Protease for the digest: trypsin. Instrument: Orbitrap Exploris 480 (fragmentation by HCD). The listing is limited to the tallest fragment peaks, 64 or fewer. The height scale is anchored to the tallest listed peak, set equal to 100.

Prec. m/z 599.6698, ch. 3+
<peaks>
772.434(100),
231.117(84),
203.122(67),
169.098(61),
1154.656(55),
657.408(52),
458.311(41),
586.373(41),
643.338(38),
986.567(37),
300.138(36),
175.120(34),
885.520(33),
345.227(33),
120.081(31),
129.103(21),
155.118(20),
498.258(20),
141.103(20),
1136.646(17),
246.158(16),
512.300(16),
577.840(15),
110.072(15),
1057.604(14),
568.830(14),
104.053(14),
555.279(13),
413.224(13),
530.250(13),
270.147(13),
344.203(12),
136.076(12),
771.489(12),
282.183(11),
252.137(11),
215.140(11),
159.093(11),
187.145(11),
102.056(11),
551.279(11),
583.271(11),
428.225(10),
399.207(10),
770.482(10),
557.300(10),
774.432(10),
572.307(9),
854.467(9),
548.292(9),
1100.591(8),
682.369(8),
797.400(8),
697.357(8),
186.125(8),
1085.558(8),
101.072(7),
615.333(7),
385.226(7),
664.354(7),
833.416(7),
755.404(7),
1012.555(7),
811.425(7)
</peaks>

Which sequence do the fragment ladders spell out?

The precursor, m/z 599.6698 with charge state 3+, has neutral mass 1795.988 Da.

The y series is read from the C-terminus and starts from water plus a proton (19.018):
y1 175.120: +156.102 = R
y2 246.158: +71.038 = A
y3 345.227: +99.069 = V
y4 458.311: +113.084 = L/I
y5 586.373: +128.062 = Q
y6 657.408: +71.035 = A
y7 772.434: +115.026 = D
y8 885.520: +113.086 = L/I
y9 986.567: +101.047 = T
y10 1057.604: +71.037 = A
y11 1154.656: +97.052 = P
Step from the final y ion to the whole peptide (MH+): 642.34 = a gap that this step does not resolve

Reading from the N-terminal end, the b series starts at a proton (1.007):
b2 231.117: +230.110 = possibly E + T, or M + V (order not shown)
b3 344.203: +113.086 = L/I
b 643.338: +299.135 = a gap that this step does not resolve
b 811.425: +168.087 = possibly A + P (order not shown)

The steps fix {230.110}L{299.135}PATLDAQLVAR, where a mass stands for residues that they leave open. L stands for leucine or isoleucine, which have the same mass.

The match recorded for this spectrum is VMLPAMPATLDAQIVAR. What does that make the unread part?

The gap of 230.110 is VM, calculated 230.109.
The gap of 299.135 is PAM, calculated 299.130.
The peptide's calculated mass is 1795.969 Da.

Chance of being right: 99%
Ions assigned:
101.072,imm(Q)
104.053,imm(M)
141.103,int. PA-CO
169.098,int. PA
175.120,y1
187.145,int. TL-CO
203.122,a2
215.140,int. TL
231.117,b2
246.158,y2
252.137,int. PAT-H2O
270.147,int. PAT
282.183,int. LPA
300.138,int. PAM
344.203,b3
345.227,y3
413.224,int. MLPA
458.311,y4
498.258,int. PATLD
568.830,y11-H2O 2+
586.373,y5
643.338,b6
657.408,y6
755.404,y7-NH3
772.434,y7
811.425,b8
885.520,y8
986.567,y9
1057.604,y10
1136.646,y11-H2O
1154.656,y11